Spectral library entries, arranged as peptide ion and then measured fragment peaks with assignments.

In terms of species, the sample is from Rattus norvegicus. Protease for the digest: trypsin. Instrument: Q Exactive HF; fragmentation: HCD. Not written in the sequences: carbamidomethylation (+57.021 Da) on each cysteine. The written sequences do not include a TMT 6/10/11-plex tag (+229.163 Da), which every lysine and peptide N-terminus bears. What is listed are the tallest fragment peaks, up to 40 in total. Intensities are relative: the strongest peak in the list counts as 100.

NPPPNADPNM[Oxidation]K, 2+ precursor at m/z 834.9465
107.968|6
138.055|6
173.150|3
217.635|8
217.663|7
230.170|29 (tag ion)
304.300|3
316.218|14 (a1)
344.213|100 (b1)
376.278|6 (y1)
398.169|4 (internal PNAD)
441.267|19 (b2)
495.225|4 (internal PPNAD)
566.289|5 (y8(2+))
582.815|7 (y9-CH4SO(2+))
592.272|27 (internal PPPNAD)
614.812|12 (y9(2+))
631.343|28 (y10-CH4SO(2+))
663.341|37 (y10(2+))
670.410|48 (y4-CH4SO)
734.408|46 (y4)
767.434|3
772.417|3
785.433|3 (y5-CH4SO)
793.923|4
794.435|10
802.414|3
802.937|91
825.936|4 (prec-H2O(2+))
826.431|8 (prec-NH3(2+))
920.474|3 (y6)
935.480|30 (b7)
1067.566|5 (y8-CH4SO)
1131.569|6 (y8)
1132.590|4
1164.643|7
1228.629|6 (y9)
1261.679|18 (y10-CH4SO)
1325.667|19 (y10)
1447.745|4
Certainty: high, 99%

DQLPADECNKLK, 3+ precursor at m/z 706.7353
110.072|26
136.076|29
175.119|30
184.097|23
230.171|74 (tag ion)
247.131|14
248.181|38
294.219|13
345.196|20 (b1)
376.276|41 (y1)
449.793|82
450.295|100
473.255|26 (b2)
489.360|12 (y2)
560.849|11 (y5(2+))
586.340|35 (b3)
610.368|12
625.374|43 (y6(2+))
651.360|29
653.880|16
682.332|13
683.347|16
686.366|11
700.714|22
701.057|24 (prec-NH3(3+))
718.393|18
729.448|17
766.929|41 (y9(2+))
812.447|11
843.448|18
843.955|22
869.463|30 (b6)
879.465|11
936.485|16
945.011|16
980.517|37
981.026|68
1201.514|12
1218.533|23
1219.525|29
Certainty: high, 99%

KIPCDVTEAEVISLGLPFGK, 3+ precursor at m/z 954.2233
102.941|1
106.051|4
107.969|1
230.171|2 (tag ion)
339.212|1 (y4(2+))
359.213|5
376.276|1 (y1)
416.228|1
433.299|2 (y2)
460.262|5
503.303|2
531.299|9
536.816|2 (b5(2+))
650.374|2
677.420|12 (y4)
678.360|10
679.380|2
701.398|2 (b8(2+))
736.917|2 (b9(2+))
742.944|2
778.457|2
779.414|9
790.515|1 (y5)
801.435|9 (b10(2+))
806.427|1
807.410|100
847.524|5 (y6)
850.970|8 (b11(2+))
907.508|2 (b12(2+))
908.498|1
910.485|2
926.484|29
936.464|1
942.025|3 (b13-H2O(2+))
943.012|1
951.029|2 (b13(2+))
960.602|1 (y7)
1036.087|1 (b15(2+))
1047.651|3 (y8)
1160.735|1 (y9)
Certainty: high, 99%

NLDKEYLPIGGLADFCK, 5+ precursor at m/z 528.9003
102.056|10 (imm E)
120.081|99 (imm F)
133.043|16 (imm C(cam))
136.076|50 (imm Y)
183.150|28 (internal LP-CO)
211.145|10 (internal LP)
217.001|11
228.135|11 (internal IGG)
230.171|43 (tag ion)
268.657|14 (y2(2+))
310.213|10
317.203|25
325.189|11 (internal PIGG)
376.276|100 (y1)
423.297|16
438.275|9
445.259|9
465.294|19 (b4(2+))
490.319|54
501.284|13
515.819|65
536.306|60 (y2)
536.385|8
572.329|14 (b3)
589.381|8
597.351|19
610.854|9
611.349|80 (b6(2+))
624.337|15
646.408|11
651.407|17
653.888|16
667.891|71 (b7(2+))
683.376|16 (y3)
759.461|9
780.456|14
798.406|12 (y4)
829.978|27 (b11(2+))
869.434|10 (y5)
942.566|15
Certainty: high, 99%

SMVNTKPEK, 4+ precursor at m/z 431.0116
110.072|27
112.087|13
115.087|8
120.081|28
158.093|21
175.119|56
198.088|9
230.171|100 (tag ion)
248.165|7
255.146|24
272.171|8
301.690|10 (y3(2+))
304.306|9
317.202|8 (b1)
329.238|9
331.217|8
361.027|32
376.276|37 (y1)
399.754|9
400.275|10
422.254|9
447.314|8
448.243|31 (b2)
476.308|9
505.319|18 (y2)
521.251|22
523.321|16
533.283|11
547.310|18 (b3)
566.387|11
586.348|12
590.351|35
602.372|38 (y3)
618.396|11
632.356|12
687.408|14
703.389|23
704.391|49
707.401|27
755.437|8
Certainty: high, 99%